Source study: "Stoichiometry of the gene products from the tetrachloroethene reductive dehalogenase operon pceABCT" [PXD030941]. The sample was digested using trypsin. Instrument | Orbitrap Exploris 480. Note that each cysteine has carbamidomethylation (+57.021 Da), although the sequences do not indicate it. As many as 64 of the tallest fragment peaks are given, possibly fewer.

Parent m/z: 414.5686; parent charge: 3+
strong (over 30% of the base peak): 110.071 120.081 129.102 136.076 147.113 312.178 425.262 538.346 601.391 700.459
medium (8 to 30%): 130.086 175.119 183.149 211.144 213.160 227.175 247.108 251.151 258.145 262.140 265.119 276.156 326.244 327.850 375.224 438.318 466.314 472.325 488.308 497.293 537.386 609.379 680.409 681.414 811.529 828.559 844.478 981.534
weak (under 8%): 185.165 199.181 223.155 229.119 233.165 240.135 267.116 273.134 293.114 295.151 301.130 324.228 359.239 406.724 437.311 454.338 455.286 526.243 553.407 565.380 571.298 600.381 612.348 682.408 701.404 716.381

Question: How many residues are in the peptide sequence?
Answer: 10 residues.

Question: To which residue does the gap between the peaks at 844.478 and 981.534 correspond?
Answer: The step is 137.056; histidine (H) has residue mass 137.059 and matches it.

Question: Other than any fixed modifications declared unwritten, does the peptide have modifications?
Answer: No modifications to list.

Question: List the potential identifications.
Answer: FLHYALGHRK (99%)

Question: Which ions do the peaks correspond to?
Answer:
- Imm-H, 110.071
- Imm-F, 120.081
- y1-H2O, 129.102
- y1-NH3, 130.086
- Imm-Y, 136.076
- y1, 147.113
- a2, 233.165
- y8+++, 327.850
- y4, 497.293
- y6, 681.414
- y7, 844.478
- y8, 981.534